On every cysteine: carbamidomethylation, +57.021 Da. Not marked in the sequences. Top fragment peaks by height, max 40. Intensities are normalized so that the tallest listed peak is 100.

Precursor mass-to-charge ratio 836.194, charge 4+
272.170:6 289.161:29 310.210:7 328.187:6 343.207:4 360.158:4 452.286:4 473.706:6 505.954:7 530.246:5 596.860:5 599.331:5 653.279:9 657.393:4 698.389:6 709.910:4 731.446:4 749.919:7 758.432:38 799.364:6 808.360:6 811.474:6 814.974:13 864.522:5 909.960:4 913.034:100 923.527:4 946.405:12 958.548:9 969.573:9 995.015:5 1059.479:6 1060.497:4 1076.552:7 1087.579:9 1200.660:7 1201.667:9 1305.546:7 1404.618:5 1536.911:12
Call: SGNKPEWM(+15.99)IMDVIPVLPPELRPLVPLDGGR
Conf.: 90%
PTMs: oxidation on M8; Calculated mass: 3340.7676 Da; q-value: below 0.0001; Protein: DNA-directed RNA polymerase subunit beta' (rpoC, A0A0K2G9J9); Protein positions: 231-260; Precursor neutral mass: 3340.747 Da; Stretches of unproven order: S1-W7, M10-D11, P14-V15, P18-E19, L20-R21, P22-D27, G28-R30
Peak assignments:
- y3, 289.161
- int. VIP, 310.210
- int. DVI, 328.187
- int. IMD, 360.158
- b8++, 473.706
- y14+++, 505.954
- b9++, 530.246
- y11++, 596.860
- b11++, 653.279
- y13++, 709.910
- y14-NH3++, 749.919
- y14++, 758.432
- b7, 799.364
- y15++, 814.974
- y17++, 913.034
- y9, 923.527
- b8, 946.405
- y18++, 969.573
- b9, 1059.479
- b11, 1305.546
- b12, 1404.618

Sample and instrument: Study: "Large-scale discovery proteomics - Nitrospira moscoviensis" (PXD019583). Organism: Nitrospira moscoviensis. Sample conditions: run type: fraction series; strain: M-1; genome: NZ_CP011801.1; material: cells; medium: NOB mineral salts medium with nitrite; setting: membrane bioreactor, steady state; extract: soluble protein fraction, high pH reversed-phase fractionated; fraction: high pH fraction 8. Enzyme: trypsin. Mass spectrometer used: Q Exactive.